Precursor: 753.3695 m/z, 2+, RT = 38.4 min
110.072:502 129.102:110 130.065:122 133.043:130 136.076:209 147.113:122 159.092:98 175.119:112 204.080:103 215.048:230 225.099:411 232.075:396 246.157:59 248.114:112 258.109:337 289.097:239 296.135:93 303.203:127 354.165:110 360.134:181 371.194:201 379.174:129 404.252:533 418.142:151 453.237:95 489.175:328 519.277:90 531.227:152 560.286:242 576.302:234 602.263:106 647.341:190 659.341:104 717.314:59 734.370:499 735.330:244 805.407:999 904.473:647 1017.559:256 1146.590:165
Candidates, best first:
#1 AC(cam)QELVASAGDTGVK - 99%
Molecular formula: C61H104N18O24S | Calculated mass: 1504.7192 Da | Precursor error: +3.5 ppm | Bonds covered: 12 of 14 | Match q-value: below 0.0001 | Protein match: TPR domain-containing protein (BN1205_015880, B9Q5A1) | Protein positions: 468-482 | Protein's organism: Toxoplasma gondii
What each peak is: 147.113 is y1; 303.203 is y3; 404.252 is y4; 519.277 is y5; 576.302 is y6; 647.341 is y7; 734.370 is y8; 805.407 is y9; 904.473 is y10; 1017.559 is y11; 1146.590 is y12; 232.075 is b2; 360.134 is b3; 489.175 is b4; 602.263 is b5; 129.102 is y1-H2O; 204.080 is a2; 258.109 is QE internal; 289.097 is C(cam)Q internal; 371.194 is QEL internal; 418.142 is C(cam)QE internal; 531.227 is C(cam)QEL internal; 133.043 is imm C(cam)

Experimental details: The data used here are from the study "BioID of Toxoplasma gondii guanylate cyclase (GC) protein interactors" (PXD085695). organism=Toxoplasma gondii RH. Recorded for this sample: strain: RH; material: tachyzoites (purified from human foreskin fibroblasts); treatment: biotin 160 µM; time: 18 h; medium: D10 medium on human foreskin fibroblasts; extract: streptavidin pull-down of biotinylated proteins, on-bead trypsin digest. enzyme=trypsin. Source instrument: Q Exactive.